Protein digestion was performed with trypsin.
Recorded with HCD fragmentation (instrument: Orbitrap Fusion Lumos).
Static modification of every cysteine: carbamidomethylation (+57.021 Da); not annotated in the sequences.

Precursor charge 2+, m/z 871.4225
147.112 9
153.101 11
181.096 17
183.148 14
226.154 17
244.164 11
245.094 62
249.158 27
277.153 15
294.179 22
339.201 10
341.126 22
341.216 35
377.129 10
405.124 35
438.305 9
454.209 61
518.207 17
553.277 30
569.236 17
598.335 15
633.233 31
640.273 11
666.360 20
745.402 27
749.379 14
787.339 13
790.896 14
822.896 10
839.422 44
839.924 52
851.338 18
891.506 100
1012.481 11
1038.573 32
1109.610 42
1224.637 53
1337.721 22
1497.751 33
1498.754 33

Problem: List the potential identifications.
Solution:
1. PM[+15.9949]CLDAFPKLVCFK | very strong, 98%

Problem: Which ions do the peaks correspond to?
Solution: 147.112 (y1+); 181.096 (b2-CH4SO+); 226.154 (internal-PK); 245.094 (b2+); 277.153 (y2-NH3+); 294.179 (y2+); 341.126 (b3-CH4SO+); 377.129 (a3+); 405.124 (b3+); 438.305 (internal-PKLV); 454.209 (y3+); 518.207 (b4+); 553.277 (y4+); 569.236 (b5-CH4SO+); 598.335 (internal-PKLVC); 633.233 (b5+); 640.273 (b6-CH4SO+); 666.360 (y5+); 745.402 (internal-PKLVCF); 749.379 (y12++); 787.339 (b7-CH4SO+); 790.896 (y13-CH4SO++); 822.896 (y13++); 839.422 (precursor-CH4SO++); 839.924 (precursor-CH4SO++ iso1); 851.338 (b7+); 891.506 (y7+); 1012.481 (b9-CH4SO+); 1038.573 (y8+); 1109.610 (y9+); 1224.637 (y10+); 1337.721 (y11+); 1497.751 (y12+); 1498.754 (y12+ iso1)